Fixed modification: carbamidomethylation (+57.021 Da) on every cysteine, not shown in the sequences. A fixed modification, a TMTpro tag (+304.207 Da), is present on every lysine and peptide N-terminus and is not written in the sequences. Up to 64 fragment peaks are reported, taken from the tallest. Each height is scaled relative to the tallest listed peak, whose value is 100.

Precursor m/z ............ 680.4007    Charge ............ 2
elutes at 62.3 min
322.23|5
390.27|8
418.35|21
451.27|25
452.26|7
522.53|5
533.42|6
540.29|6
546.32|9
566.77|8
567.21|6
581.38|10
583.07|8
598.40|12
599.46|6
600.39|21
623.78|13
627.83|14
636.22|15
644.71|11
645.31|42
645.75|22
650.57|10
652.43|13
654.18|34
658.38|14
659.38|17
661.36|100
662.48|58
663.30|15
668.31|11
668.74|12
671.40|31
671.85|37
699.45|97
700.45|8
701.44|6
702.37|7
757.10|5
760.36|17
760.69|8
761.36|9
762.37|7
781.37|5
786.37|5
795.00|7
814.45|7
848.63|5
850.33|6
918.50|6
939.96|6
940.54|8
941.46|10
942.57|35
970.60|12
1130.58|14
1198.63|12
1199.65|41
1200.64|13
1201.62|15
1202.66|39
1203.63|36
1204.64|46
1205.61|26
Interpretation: LQDVPLTNR (99%)
Elemental formula: C53[13C]7H103N15[15N]2O18
Monoisotopic mass: 1358.7843 Da
Matched intensity: 32%
Backbone bonds with an ion: 5 of 8
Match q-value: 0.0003
Measured neutral mass: 1358.787 Da
Order not shown by the fragments: P5-L6, T7-R9
Annotated peaks:
ion	m/z
y3	390.27
b1	418.35
b2	546.32
y5	600.39
b3	661.36
p-H2O++	671.85
y6	699.45
y6 13C	700.45
b4	760.36
y7	814.45
y8	942.57
b6	970.60

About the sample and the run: Sample: Streptomyces formicae. Recorded for this sample: material: whole-cell biomass; medium: SFM agar; time: 5 days growth. Enzyme used for proteolysis: trypsin. These are CID spectra acquired on Orbitrap Eclipse. The fragment scans are low resolution (about ±0.5 m/z).